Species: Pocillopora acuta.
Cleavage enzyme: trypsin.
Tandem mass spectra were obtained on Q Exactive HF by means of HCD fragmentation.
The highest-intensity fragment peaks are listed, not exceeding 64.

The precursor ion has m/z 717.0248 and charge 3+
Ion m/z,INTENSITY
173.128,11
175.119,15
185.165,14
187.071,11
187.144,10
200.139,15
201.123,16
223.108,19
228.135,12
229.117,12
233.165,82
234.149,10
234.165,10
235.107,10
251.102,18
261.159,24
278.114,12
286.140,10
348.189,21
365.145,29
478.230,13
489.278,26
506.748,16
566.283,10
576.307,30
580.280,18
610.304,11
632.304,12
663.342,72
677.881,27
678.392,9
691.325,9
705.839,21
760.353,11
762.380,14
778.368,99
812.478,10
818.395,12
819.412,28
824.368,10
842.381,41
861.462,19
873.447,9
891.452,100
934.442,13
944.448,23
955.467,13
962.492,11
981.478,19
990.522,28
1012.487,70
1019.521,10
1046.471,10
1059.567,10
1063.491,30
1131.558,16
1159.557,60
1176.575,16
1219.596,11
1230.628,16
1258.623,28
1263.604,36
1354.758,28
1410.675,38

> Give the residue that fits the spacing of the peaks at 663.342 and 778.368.
With a residue mass of 115.027, aspartate (D) matches the gap of 115.026.

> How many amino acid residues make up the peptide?
It contains 20 residues.

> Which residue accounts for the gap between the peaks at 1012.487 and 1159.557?
Between the peaks lies a gap of 147.070, matching phenylalanine (F), for which the residue mass is 147.068.

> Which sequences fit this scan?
{"EC[Carbamidomethyl]RPIADIGFVIDSSGSIGR": "confident"}

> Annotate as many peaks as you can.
[(173.128, "SI-CO internal"), (175.119, "y1"), (187.071, "AD internal"), (201.123, "SI internal"), (229.117, "DI internal"), (286.140, "DIG internal"), (489.278, "y5"), (506.748, "b9^2"), (576.307, "y6"), (580.280, "b10^2"), (663.342, "y7"), (760.353, "y8-H2O"), (778.368, "y8"), (824.368, "b7-H2O"), (842.381, "b7"), (873.447, "y9-H2O"), (891.452, "y9"), (955.467, "b8"), (990.522, "y10"), (1012.487, "b9"), (1131.558, "a10"), (1159.557, "b10"), (1230.628, "a11"), (1258.623, "b11")]

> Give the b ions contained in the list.
b7, b8, b9, b10 and b11.